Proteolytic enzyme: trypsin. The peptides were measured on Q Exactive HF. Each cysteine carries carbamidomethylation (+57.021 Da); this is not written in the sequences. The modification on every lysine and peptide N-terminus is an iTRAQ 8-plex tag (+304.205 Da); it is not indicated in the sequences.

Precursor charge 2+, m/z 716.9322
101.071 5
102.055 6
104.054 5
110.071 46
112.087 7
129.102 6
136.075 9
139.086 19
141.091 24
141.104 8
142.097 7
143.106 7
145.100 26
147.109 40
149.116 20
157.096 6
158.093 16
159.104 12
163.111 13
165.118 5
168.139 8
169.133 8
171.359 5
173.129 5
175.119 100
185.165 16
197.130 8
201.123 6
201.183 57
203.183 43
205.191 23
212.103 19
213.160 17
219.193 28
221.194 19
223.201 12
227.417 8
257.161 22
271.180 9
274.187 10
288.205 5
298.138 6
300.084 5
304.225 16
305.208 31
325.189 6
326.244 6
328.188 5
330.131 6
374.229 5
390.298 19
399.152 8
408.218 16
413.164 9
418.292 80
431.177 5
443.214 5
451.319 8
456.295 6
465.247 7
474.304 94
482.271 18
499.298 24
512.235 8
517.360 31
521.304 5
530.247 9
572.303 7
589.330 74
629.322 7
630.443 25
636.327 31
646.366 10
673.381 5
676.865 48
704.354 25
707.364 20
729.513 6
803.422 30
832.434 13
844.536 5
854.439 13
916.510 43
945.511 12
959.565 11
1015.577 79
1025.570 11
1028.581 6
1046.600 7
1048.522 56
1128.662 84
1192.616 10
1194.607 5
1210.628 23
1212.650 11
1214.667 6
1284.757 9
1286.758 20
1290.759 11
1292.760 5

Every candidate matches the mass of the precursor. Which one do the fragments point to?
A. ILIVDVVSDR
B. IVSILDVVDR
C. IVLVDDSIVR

Candidate C, IVLVDDSIVR. Matched ions (b and y): 3 for A, 5 for B and 15 for C.

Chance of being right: 0.99
Fragment assignments: 175.12 (y(1) +R); 274.19 (y(2) +V); 474.30 (y(4) +SI); 589.33 (y(5) +D); 704.35 (y(6) +D); 803.42 (y(7) +V); 916.51 (y(8) +L); 1015.58 (y(9) +V); 418.29 (b(1) +I); 517.36 (b(2) +V); 630.44 (b(3) +L); 729.51 (b(4) +V); 844.54 (b(5) +D); 959.57 (b(6) +D); 1046.60 (b(7) +S); 158.09 (y(1)-NH3); 257.16 (y(2)-NH3); 456.30 (y(4)-H2O); 572.30 (y(5)-NH3); 1028.58 (b(7)-H2O); 390.30 (a(1)); 330.13 (internal-VDD); 431.18 (internal-DDSI); 443.21 (internal-LVDD); 112.09 (immonium R-NH3)